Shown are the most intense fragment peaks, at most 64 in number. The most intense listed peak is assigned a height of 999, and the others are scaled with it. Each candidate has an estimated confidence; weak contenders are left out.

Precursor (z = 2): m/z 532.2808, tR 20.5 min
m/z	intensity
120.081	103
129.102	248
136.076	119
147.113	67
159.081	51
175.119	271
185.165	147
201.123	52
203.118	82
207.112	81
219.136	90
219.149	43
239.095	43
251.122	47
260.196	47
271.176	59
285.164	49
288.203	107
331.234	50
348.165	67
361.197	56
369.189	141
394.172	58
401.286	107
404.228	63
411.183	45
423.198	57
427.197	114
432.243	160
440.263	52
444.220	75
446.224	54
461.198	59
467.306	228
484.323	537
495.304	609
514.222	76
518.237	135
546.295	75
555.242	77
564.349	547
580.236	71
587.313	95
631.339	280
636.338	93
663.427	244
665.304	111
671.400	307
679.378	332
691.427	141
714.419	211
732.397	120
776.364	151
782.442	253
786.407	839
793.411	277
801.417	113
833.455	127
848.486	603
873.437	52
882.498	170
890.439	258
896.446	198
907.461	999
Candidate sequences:
#1 GVNNDYLIR: confident, 99%
Molecular formula: C46H74N14O15
Calculated monoisotopic mass: 1062.5458 Da
Error: +1.2 ppm
Intensity explained: 31%
Bond coverage: 7 of 8
Order taken from the database: G1-V2
Matched peaks: 907.461 (y7), 564.349 (y4), 679.378 (y5), 793.411 (y6), 175.119 (y1), 890.439 (y7-NH3), 129.102 (a2), 776.364 (b7), 136.076 (immonium Y), 401.286 (y3), 288.203 (y2), 271.176 (y2-NH3)

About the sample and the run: The biological source of the sample is Chlamydomonas reinhardtii. Sample details: material: cells, membrane-enriched pellet; treatment: control (UV-B blocked); time: 16 h; medium: High Salt Medium. Proteins were subjected to digestion with trypsin. Source instrument: Q Exactive HF.